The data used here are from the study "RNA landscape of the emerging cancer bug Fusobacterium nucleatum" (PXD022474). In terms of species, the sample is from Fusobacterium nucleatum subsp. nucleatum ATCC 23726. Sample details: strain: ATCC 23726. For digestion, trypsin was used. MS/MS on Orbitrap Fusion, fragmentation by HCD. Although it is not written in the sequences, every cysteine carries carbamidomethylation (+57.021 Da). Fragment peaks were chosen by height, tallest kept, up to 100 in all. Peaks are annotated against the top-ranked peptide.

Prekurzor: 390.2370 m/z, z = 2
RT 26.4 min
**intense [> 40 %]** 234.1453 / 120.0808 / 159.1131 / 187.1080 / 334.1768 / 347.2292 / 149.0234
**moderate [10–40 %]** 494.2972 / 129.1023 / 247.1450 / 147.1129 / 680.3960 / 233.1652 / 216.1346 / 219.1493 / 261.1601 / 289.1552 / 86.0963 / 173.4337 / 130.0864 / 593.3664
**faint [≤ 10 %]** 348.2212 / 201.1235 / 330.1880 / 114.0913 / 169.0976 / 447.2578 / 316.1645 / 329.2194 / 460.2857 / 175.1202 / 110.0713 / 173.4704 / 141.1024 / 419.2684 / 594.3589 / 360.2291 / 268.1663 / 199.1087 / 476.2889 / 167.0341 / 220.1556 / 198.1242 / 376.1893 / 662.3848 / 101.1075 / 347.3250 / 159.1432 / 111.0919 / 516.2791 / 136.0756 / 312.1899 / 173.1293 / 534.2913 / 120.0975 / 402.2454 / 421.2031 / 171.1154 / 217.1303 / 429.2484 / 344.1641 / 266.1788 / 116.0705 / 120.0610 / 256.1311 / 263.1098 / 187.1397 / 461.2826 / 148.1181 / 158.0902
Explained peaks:
147.1129	y1 +K
234.1453	y2 +S
347.2292	y3 +L
494.2972	y4 +F
593.3664	y5 +V
680.3960	y6 +S
187.1080	b2 +VS
129.1023	y1-H2O
130.0864	y1-NH3
216.1346	y2-H2O
329.2194	y3-H2O
476.2889	y4-H2O
662.3848	y6-H2O
169.0976	b2-H2O
268.1663	b3-H2O
159.1131	a2
173.1293	int. LS-CO
201.1235	int. LS
219.1493	int. VF-CO
233.1652	int. FL-CO
247.1450	int. VF
261.1601	int. FL
316.1645	int. SVF-H2O
334.1768	int. SVF
360.2291	int. VFL
447.2578	int. SVFL
86.0963	Imm-L/I
101.1075	Imm-K
120.0808	Imm-F
148.1181	y1 13C
Peptide call: VSVFLSK
Conf.: 99%
Modified residues: none
Precursor error: +0.7 ppm
Share of listed intensity explained: 80%
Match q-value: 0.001
Stretches of unproven order: none